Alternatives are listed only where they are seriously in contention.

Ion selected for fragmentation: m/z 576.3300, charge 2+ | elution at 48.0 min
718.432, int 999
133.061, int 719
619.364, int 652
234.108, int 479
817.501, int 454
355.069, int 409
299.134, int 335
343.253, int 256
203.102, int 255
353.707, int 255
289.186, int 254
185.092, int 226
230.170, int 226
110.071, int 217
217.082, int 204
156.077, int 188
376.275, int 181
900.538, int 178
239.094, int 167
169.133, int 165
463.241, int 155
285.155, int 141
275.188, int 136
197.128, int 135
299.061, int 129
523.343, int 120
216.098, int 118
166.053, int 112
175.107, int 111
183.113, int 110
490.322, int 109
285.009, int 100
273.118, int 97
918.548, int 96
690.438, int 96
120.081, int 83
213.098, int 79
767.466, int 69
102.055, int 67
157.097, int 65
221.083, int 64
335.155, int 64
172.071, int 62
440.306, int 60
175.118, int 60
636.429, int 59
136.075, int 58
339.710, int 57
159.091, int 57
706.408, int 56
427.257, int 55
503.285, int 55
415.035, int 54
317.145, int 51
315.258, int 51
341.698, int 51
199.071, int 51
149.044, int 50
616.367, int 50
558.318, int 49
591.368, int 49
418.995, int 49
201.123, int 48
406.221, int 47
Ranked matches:
  [TMT6plex]-LFEVVTTN - 0.99
Modifications: a TMT 6/10/11-plex tag on the N-terminus | Chemical formula: C50[13C]4H87N10[15N]O16 | Monoisotopic mass: 1150.6437 Da | Mass error: +1.5 ppm | Explained intensity: 56% | Bonds covered: 7 of 7 | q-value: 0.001 | Protein: protein-glutamate O-methyltransferase (DQK91_12875, A0A6P1ZFV8)
Fragment assignments: 133.061 y1 | 234.108 y2 | 335.155 y3 | 343.253 b1 | 490.322 b2 | 619.364 b3 | 718.432 b4 | 817.501 b5 | 918.548 b6 | 216.098 y2-H2O | 217.082 y2-NH3 | 317.145 y3-H2O | 900.538 b6-H2O | 315.258 a1 | 591.368 a3 | 690.438 a4 | 175.107 int TT-CO | 183.113 int VT-H2O | 185.092 int TT-H2O | 201.123 int VT | 203.102 int TT | 102.055 imm(E) | 120.081 imm(F) | 230.170 intact tag

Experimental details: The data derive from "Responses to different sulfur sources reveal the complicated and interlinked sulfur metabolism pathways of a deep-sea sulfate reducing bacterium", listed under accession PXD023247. In terms of species, the sample is from Oceanidesulfovibrio marinus. Sample conditions: run type: fraction series; strain: CS1; material: cells. Peptides were produced with trypsin as the protease. MS/MS on Q Exactive Plus, fragmentation by HCD.